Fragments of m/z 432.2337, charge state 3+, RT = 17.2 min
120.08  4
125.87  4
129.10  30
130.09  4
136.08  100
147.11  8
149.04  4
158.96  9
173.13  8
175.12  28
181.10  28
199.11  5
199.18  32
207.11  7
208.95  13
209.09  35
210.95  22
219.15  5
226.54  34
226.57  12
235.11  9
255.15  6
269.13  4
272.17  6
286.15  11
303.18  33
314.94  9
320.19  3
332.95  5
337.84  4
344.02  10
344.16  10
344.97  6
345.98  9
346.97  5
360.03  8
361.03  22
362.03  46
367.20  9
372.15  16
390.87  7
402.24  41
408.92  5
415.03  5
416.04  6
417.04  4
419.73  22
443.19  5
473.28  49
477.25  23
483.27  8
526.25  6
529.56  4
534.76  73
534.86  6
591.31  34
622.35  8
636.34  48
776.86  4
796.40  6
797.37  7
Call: LIDDAQRPNPR, secure
Precursor mass error: +0.2 ppm
Intensity explained: 24%
Backbone bonds with an ion: 8 of 10
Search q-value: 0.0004
Peak annotations:
534.76,y9++
591.31,y10++
199.18,a2
175.12,y1
477.25,y8++
419.73,y7++
483.27,y4
272.17,y2
526.25,y9-NH3++
255.15,y2-NH3
320.19,y5++

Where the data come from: The sample under study is from Fomitopsis pinicola. The proteins had been digested by trypsin. The spectra were recorded on Orbitrap Exploris 480.